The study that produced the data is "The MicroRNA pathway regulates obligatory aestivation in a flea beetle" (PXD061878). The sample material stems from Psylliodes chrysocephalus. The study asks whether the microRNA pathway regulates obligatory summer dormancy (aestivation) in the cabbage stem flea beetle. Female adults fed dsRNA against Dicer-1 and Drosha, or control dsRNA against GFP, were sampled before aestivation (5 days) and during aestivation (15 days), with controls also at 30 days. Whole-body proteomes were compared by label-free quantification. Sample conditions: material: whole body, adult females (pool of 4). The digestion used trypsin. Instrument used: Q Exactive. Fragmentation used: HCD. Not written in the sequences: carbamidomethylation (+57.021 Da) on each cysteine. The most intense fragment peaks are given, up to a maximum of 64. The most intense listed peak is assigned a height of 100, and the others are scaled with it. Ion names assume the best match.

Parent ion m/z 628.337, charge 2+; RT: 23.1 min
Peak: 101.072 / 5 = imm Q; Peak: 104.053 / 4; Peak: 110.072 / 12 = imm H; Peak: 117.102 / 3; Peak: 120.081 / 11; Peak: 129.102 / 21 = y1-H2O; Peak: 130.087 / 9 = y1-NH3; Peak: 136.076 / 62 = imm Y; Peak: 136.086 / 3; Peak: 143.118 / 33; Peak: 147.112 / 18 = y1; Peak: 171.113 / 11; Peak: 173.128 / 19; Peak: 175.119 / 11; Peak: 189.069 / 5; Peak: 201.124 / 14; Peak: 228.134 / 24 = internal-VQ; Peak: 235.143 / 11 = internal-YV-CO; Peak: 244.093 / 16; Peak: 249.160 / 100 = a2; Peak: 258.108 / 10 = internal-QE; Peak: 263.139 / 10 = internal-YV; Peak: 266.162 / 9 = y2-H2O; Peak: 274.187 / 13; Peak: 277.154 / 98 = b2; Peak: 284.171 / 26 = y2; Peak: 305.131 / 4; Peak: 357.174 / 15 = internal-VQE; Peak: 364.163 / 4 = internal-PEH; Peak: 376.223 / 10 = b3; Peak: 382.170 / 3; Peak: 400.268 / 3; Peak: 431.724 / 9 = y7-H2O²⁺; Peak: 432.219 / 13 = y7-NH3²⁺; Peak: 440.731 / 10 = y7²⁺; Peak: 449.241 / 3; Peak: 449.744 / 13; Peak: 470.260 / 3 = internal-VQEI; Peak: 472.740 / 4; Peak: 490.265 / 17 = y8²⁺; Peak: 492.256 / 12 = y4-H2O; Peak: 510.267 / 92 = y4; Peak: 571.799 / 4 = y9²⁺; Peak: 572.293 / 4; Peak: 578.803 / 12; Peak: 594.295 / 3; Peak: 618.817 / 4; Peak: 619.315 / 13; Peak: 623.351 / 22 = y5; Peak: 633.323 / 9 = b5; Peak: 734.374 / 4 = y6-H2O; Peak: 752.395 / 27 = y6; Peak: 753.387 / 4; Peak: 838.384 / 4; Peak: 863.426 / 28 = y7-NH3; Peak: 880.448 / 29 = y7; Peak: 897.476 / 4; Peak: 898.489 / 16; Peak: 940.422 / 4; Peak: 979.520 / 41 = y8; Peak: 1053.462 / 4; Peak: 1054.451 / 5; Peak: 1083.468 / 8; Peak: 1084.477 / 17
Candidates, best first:
- LYVQEIPEHK - 0.99
Modifications: none
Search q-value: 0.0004
From protein: Titin (PSYICH_LOCUS13790, A0A9P0D7V0)
Residues: 2769-2778
Organism: Psylliodes chrysocephalus
Order not fixed by the main ion series: P7-E8